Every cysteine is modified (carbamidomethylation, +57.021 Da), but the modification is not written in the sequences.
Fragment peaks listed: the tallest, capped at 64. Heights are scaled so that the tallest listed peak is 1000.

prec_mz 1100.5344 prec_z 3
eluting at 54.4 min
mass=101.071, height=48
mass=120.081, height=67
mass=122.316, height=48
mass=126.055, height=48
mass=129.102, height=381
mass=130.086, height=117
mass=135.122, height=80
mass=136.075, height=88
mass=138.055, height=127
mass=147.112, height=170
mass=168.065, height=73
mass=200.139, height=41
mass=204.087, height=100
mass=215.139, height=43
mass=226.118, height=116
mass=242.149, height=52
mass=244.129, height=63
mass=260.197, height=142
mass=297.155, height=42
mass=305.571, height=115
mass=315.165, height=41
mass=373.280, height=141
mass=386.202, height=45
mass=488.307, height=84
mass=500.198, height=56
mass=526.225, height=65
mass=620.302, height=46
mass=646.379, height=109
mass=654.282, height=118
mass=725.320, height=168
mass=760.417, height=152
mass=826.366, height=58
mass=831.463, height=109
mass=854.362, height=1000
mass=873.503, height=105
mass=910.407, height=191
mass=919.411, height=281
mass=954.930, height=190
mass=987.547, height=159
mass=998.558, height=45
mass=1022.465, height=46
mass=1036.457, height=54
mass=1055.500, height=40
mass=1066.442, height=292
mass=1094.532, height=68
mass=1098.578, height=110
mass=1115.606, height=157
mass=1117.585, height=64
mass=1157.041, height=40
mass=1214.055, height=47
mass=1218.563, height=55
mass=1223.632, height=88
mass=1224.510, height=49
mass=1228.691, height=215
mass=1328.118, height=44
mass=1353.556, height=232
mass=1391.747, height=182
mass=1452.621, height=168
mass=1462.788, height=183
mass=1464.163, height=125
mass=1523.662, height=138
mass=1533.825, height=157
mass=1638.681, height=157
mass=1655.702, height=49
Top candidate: (pyro)-QREEQAEPDGTEVADKAAYLQNLNSADLLK - 99%
Mods: cyclisation to pyroglutamate on the N-terminus
Calculated mass: 3298.5953 Da
Bonds covered: 23 of 29
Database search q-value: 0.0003
Source protein: Myosin-1 (Myh1, Q5SX40)
Location: 371-400
Peak labels:
mass=101.071, height=48 imm Q
mass=120.081, height=67 unknown
mass=122.316, height=48 unknown
mass=126.055, height=48 unknown
mass=129.102, height=381 y1-H2O
mass=130.086, height=117 y1-NH3
mass=135.122, height=80 unknown
mass=136.075, height=88 imm Y
mass=138.055, height=127 unknown
mass=147.112, height=170 y1
mass=168.065, height=73 unknown
mass=200.139, height=41 int KA
mass=204.087, height=100 unknown
mass=215.139, height=43 unknown
mass=226.118, height=116 unknown
mass=242.149, height=52 int LQ
mass=244.129, height=63 int DK
mass=260.197, height=142 y2
mass=297.155, height=42 unknown
mass=305.571, height=115 unknown
mass=315.165, height=41 int ADK
mass=373.280, height=141 y3
mass=386.202, height=45 int ADKA
mass=488.307, height=84 y4
mass=500.198, height=56 int PDGTE
mass=526.225, height=65 b4
mass=620.302, height=46 unknown
mass=646.379, height=109 y6
mass=654.282, height=118 b5
mass=725.320, height=168 b6
mass=760.417, height=152 y7
mass=826.366, height=58 a7
mass=831.463, height=109 y15(2+)
mass=854.362, height=1000 b7
mass=873.503, height=105 y8
mass=910.407, height=191 b17-H2O(2+)
mass=919.411, height=281 b17(2+)
mass=954.930, height=190 b18(2+)
mass=987.547, height=159 y9
mass=998.558, height=45 unknown
mass=1022.465, height=46 unknown
mass=1036.457, height=54 b19(2+)
mass=1055.500, height=40 unknown
mass=1066.442, height=292 b9
mass=1094.532, height=68 precursor-H2O(3+)
mass=1098.578, height=110 y10-NH3
mass=1115.606, height=157 y10
mass=1117.585, height=64 y21(2+)
mass=1157.041, height=40 b21(2+)
mass=1214.055, height=47 b22(2+)
mass=1218.563, height=55 unknown
mass=1223.632, height=88 y23(2+)
mass=1224.510, height=49 b11
mass=1228.691, height=215 y11
mass=1328.118, height=44 unknown
mass=1353.556, height=232 b12
mass=1391.747, height=182 y12
mass=1452.621, height=168 b13
mass=1462.788, height=183 y13
mass=1464.163, height=125 b27(2+)
mass=1523.662, height=138 b14
mass=1533.825, height=157 y14
mass=1638.681, height=157 b15
mass=1655.702, height=49 unknown

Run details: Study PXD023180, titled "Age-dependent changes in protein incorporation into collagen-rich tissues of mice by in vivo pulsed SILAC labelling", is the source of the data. Source organism: Mus musculus. Sample details: treatment: pulsed SILAC heavy lysine diet. Proteolytic enzyme: trypsin. Fragment ions were generated by HCD.